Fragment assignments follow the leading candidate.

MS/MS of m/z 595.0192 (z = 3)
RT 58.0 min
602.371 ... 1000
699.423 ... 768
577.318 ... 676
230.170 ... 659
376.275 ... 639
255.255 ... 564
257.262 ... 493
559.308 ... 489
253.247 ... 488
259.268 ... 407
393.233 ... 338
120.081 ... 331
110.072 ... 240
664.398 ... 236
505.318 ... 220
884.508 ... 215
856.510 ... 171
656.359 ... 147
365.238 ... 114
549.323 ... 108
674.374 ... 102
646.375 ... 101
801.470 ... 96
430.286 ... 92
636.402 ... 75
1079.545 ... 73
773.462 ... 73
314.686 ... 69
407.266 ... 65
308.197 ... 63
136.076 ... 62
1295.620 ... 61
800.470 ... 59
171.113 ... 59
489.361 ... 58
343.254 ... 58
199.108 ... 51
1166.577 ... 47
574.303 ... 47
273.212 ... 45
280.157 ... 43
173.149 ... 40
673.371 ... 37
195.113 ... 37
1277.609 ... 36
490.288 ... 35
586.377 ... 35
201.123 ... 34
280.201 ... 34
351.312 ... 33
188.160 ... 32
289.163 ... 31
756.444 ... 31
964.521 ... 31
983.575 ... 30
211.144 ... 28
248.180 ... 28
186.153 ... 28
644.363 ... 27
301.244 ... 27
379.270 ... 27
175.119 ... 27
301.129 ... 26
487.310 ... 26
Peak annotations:
136.076,immonium Y
171.113,int. TP-CO
195.113,int. PP
199.108,int. TP
201.123,int. VT
211.144,int. PL
230.170,cleaved tag
308.197,int. PPL
365.238,a1
376.275,y1
393.233,b1
407.266,int. PPLV
487.310,y2-H2O
490.288,b2
505.318,y2
549.323,a3
559.308,b3-H2O
577.318,b3
602.371,y3
646.375,a4
656.359,b4-H2O
674.374,b4
699.423,y4
800.470,y5
856.510,a6
884.508,b6
983.575,b7
Proposed sequence: [+229.1629]-YPSPPLVTPPEK[+229.1629] - 99%
Chemical formula: C79[13C]8H137N15[15N]2O22; Calculated mass: 1782.0333 Da; Precursor mass error: +1.4 ppm; Bond coverage: 10 of 11; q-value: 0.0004; Source protein: Glutathione S-transferase dhar3 (KIW84_053562, A0A9D4WTA4); Measured neutral mass: 1782.036 Da

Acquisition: The analysed material came from Lathyrus oleraceus subsp. oleraceus. Sample conditions: material: seed protein isolate. Digestion protease: trypsin. Mass spectrometer: Q Exactive.